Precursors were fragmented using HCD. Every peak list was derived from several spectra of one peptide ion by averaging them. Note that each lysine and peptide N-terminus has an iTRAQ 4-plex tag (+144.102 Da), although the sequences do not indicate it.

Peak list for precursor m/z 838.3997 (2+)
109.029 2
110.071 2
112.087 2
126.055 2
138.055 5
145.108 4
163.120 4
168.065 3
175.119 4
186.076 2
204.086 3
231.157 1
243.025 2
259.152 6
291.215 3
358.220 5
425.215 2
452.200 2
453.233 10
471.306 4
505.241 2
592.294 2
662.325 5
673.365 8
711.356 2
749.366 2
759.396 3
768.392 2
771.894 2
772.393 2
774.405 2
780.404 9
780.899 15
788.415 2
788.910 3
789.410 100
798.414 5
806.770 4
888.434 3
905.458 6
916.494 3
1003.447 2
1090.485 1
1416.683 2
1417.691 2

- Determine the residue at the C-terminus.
  Arginine, R.

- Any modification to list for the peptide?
  Yes, the peptide has phosphorylation on S10.

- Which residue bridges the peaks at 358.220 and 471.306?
  Subtraction gives 113.086, which matches the residue mass of leucine or isoleucine (L/I) (113.084).

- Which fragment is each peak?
  175.119 y1, 425.215 y3, 1003.447 y8, 259.152 b1, 358.220 b2, 471.306 b3, 673.365 b5, 916.494 b7, 662.325 y6-H3PO4, 905.458 y8-H3PO4, 453.233 y8-H3PO4++, 231.157 a1, 789.410 parent-H3PO4++, 112.087 R-NH3 immonium, 145.108 intact tag

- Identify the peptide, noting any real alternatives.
  NVLSDSRPAS[Phospho]YSR
Match confidence: highly likely
Lower-ranked matches: NVLSDSRPASYS[Phospho]R [less likely]
The fragments leave the site open.

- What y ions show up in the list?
  y1, y3 and y8.

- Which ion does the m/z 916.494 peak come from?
  m/z 916.494 is identified as b7, representing the first 7 residues (NVLSDSR), charge 1+.